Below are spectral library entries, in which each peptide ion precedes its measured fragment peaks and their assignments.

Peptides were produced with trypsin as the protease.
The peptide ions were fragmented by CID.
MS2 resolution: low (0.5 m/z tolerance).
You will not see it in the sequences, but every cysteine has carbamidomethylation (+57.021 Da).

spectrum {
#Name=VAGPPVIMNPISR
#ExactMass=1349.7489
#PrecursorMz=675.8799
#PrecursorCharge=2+
464.25 [10], 472.23 [13] y4, 521.29 [10] b6, 528.93 [14]
562.39 [100] y10²⁺, 583.69 [9], 586.35 [19] y5, 590.95 [84] y11²⁺
595.09 [10], 613.43 [10], 618.45 [9], 626.38 [16] y12²⁺
634.46 [21] b7, 635.43 [10] b7+i, 639.98 [14], 640.78 [9]
648.88 [12], 649.79 [12], 657.23 [11], 658.30 [28]
659.42 [14], 663.29 [14], 664.23 [9], 665.46 [11]
666.53 [30] p-H2O²⁺, 667.30 [14], 696.40 [12], 717.33 [33] y6
765.40 [13] b8, 770.15 [22], 781.30 [12], 792.19 [15]
827.14 [10], 830.41 [27] y7, 831.40 [10] y7+i, 862.70 [10]
879.41 [10] b9, 906.19 [16], 907.24 [9], 1026.57 [24] y9
}
Match probability: 99%

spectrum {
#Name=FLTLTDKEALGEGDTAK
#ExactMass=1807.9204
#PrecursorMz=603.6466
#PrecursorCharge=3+
233.12 [7] a2, 261.09 [9] b2, 395.72 [9] y8²⁺, 491.23 [18] y5
496.39 [31], 497.24 [8], 510.23 [11] b9²⁺, 511.06 [29]
514.25 [12], 542.29 [6], 543.90 [9], 552.91 [9]
557.88 [27] b10-H2O²⁺, 566.93 [52] b10²⁺, 568.25 [21], 569.21 [15]
577.35 [16], 577.97 [17], 585.23 [11], 586.21 [19]
591.67 [25], 592.50 [6], 593.45 [6], 594.41 [19]
595.37 [14], 597.73 [7] p-H2O³⁺, 617.34 [6] y12²⁺, 620.26 [12] y6
650.99 [7] b12-H2O²⁺, 659.93 [16] b12²⁺, 667.94 [20] y13²⁺, 677.27 [65] y7
678.25 [20] y7+i, 724.55 [14] y14²⁺, 766.17 [8], 775.06 [100] y15²⁺
775.98 [17], 790.40 [8] y8, 1019.51 [10] b9, 1020.57 [6] b9+i
}
Match probability: 99%